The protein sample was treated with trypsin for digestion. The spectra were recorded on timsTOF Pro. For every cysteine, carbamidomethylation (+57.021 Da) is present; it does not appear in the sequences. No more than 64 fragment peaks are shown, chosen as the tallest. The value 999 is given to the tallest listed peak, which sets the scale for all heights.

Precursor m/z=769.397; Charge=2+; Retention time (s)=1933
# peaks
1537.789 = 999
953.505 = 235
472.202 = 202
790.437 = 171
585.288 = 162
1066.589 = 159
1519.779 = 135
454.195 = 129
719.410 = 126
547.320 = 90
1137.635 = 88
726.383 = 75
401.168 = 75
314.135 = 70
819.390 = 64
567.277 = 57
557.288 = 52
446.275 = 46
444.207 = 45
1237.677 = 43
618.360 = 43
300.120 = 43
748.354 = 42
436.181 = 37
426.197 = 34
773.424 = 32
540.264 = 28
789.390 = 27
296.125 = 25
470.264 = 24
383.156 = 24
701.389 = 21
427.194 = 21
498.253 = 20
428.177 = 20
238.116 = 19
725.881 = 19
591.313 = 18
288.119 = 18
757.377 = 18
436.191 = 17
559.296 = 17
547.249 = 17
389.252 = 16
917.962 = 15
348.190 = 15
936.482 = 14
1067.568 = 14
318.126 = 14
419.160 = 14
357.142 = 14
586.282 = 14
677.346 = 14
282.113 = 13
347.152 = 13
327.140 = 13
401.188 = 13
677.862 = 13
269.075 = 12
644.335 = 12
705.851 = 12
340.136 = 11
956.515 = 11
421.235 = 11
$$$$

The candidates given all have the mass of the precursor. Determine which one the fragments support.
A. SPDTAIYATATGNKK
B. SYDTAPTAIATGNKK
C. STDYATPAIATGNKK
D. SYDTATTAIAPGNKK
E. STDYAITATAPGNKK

Select A (SPDTAIYATATGNKK).

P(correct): 0.99
Assigned peaks: y3 (389.25), y4 (446.28), y5 (547.32), y6 (618.36), y7 (719.41), y8 (790.44), y9 (953.51), y10 (1066.59), y11 (1137.64), y13++ (677.35), y14++ (725.88), b3 (300.12), b4 (401.17), b5 (472.20), b6 (585.29), b7 (748.35), b8 (819.39), y7-H2O (701.39), y8-NH3 (773.42), y9-NH3 (936.48), b3-H2O (282.11), b4-H2O (383.16), b5-H2O (454.20), b6-H2O (567.28), a5 (444.21), prec (1537.79), int(DTA) (288.12), int(PDT-H2O) (296.13), int(PDT) (314.14), int(AIY) (348.19), int(PDTAI) (498.25)